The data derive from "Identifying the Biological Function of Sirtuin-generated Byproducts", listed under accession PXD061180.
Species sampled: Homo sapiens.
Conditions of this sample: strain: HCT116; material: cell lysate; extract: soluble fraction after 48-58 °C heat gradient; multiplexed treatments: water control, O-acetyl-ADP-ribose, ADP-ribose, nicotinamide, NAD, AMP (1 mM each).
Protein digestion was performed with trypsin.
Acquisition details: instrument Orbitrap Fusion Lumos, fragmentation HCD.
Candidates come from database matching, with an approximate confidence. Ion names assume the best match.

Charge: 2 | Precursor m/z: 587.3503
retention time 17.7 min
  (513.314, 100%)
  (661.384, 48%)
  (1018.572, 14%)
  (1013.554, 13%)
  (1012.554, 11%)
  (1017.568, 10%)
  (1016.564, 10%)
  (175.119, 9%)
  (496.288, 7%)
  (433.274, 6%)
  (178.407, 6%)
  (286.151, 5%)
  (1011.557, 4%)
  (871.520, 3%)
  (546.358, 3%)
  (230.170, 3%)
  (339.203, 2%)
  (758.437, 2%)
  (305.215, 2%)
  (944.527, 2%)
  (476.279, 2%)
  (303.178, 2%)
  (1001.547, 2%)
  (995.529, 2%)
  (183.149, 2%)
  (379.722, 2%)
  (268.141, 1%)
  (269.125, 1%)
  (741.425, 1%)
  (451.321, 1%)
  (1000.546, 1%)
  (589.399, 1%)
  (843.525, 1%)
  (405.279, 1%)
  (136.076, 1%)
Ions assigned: {"175.119": "y1", "303.178": "y2", "513.314": "y4", "741.425": "y6", "433.274": "b1", "546.358": "b2", "661.384": "b3", "758.437": "b4", "871.520": "b5", "286.151": "y2-NH3", "496.288": "y4-NH3", "405.279": "a1", "843.525": "a5", "339.203": "int(PIQ)", "305.215": "cleaved tag"}
Possible peptides:
- (+304.21)-QLDPIQR [near certain]
PTMs: a TMTpro tag on the N-terminus; Elemental formula: C45[13C]7H89N13[15N]2O15; Monoisotopic mass: 1172.6838 Da; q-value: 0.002; Neutral mass: 1172.686 Da; Cleavage: one end was not made by the enzyme; Stretches of unproven order: none